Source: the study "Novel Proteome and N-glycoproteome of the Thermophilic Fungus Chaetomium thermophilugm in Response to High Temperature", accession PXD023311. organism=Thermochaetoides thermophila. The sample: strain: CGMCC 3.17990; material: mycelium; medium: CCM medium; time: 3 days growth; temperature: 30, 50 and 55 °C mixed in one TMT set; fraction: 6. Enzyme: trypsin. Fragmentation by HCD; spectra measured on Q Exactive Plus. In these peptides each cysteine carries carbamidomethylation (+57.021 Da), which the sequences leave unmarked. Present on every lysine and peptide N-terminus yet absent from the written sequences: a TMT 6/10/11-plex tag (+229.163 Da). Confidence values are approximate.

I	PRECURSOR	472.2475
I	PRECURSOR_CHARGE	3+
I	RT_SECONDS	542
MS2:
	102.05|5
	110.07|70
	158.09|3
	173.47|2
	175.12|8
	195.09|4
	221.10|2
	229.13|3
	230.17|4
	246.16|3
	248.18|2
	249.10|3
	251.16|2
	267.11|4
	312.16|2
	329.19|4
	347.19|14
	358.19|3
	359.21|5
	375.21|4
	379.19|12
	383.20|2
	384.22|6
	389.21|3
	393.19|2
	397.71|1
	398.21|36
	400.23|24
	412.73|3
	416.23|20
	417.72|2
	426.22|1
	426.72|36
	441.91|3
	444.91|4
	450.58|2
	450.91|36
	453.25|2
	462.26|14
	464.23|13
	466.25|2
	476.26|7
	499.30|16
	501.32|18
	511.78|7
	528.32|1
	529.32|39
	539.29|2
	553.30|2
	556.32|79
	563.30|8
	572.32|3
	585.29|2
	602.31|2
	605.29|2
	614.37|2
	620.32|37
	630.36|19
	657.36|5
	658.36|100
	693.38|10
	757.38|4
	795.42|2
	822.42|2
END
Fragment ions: y1 +R (175.12), y2 +A (246.16), y3 +M(ox) (393.19), y4 +A (464.23), y5 +V (563.30), y6 +G (620.32), y7 +H (757.38), y7 2+ (379.19), b1 +E (359.21), b2 +G (416.23), b3 +I (529.32), b4 +E (658.36), b5 +H (795.42), b5 2+ (398.21), b6 2+ +G (426.72), b7 2+ +V (476.26), b8 2+ +A (511.78), b9 2+ +M(ox) (585.29), y1-NH3 (158.09), y2-NH3 (229.13), y3-CH4SO (329.19), y4-CH4SO (400.23), y5-CH4SO (499.30), y6-CH4SO (556.32), y7-CH4SO (693.38), y7-CH4SO 2+ (347.19), y8-CH4SO (822.42), b5-H2O 2+ (389.21), b6-H2O 2+ (417.72), a3 (501.32), a4 (630.36), prec-CH4SO 3+ (450.91), prec-H2O 3+ (466.25), int(HG) (195.09), int(EH-H2O) (249.10), int(EH) (267.11), Imm-E (102.05), Imm-H (110.07), whole tag (230.17)
Top candidate: EGIEHGVAM(ox)AR
ID confidence: high
Not ruled out: none
Modifications: oxidation on M9
Elemental formula: C56[13C]4H100N17[15N]O19S
Precursor mass error: -2.2 ppm
Explained intensity: 90%
Bond coverage: 10 of 10
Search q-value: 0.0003
From protein: MICOS complex subunit (CTHT_0053080, G0SDV0)
Residues whose order the peaks leave open: none